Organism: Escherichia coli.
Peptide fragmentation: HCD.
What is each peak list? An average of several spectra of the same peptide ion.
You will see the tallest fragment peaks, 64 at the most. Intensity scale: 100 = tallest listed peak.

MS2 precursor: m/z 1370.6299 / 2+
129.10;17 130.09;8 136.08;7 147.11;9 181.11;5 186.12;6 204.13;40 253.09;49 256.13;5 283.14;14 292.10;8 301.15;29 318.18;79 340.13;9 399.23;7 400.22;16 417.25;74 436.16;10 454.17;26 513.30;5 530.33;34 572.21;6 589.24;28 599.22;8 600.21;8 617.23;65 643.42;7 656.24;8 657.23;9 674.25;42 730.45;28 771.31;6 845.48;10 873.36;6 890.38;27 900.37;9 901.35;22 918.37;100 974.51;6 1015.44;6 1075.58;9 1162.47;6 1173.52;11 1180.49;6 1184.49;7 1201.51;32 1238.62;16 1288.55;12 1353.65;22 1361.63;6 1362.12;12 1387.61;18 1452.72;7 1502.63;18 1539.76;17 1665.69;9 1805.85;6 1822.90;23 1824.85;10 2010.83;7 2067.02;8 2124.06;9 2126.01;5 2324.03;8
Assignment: HDSNYGPFPWSVDYTEDSLIVNGK
Assignment confidence: near certain, 99%
PTMs: none; Formula: C124H174N30O41; Monoisotopic mass: 2739.2453 Da; Explained intensity: 94%
Fragment annotation: {"129.10": "y1-H2O", "130.09": "y1-NH3", "136.08": "imm Y", "147.11": "y1", "186.12": "y2-H2O", "204.13": "y2", "253.09": "b2", "301.15": "y3-NH3", "318.18": "y3", "340.13": "b3", "399.23": "y4-H2O", "400.22": "y4-NH3", "417.25": "y4", "436.16": "b4-H2O", "454.17": "b4", "513.30": "y5-NH3", "530.33": "y5", "589.24": "a5", "599.22": "b5-H2O", "600.21": "b5-NH3", "617.23": "b5", "643.42": "y6", "656.24": "b6-H2O", "657.23": "b6-NH3", "674.25": "b6", "730.45": "y7", "771.31": "b7", "845.48": "y8", "890.38": "a8", "900.37": "b8-H2O", "901.35": "b8-NH3", "918.37": "b8", "974.51": "y9", "1015.44": "b9", "1075.58": "y10", "1173.52": "a10", "1184.49": "b10-NH3", "1201.51": "b10", "1238.62": "y11", "1288.55": "b11", "1353.65": "y12", "1361.63": "precursor-H2O 2+", "1362.12": "precursor-NH3 2+", "1387.61": "b12", "1452.72": "y13", "1502.63": "b13", "1539.76": "y14", "1665.69": "b14", "1805.85": "y16-NH3", "1822.90": "y16", "2010.83": "b17", "2067.02": "y18", "2124.06": "y19", "2324.03": "b20"}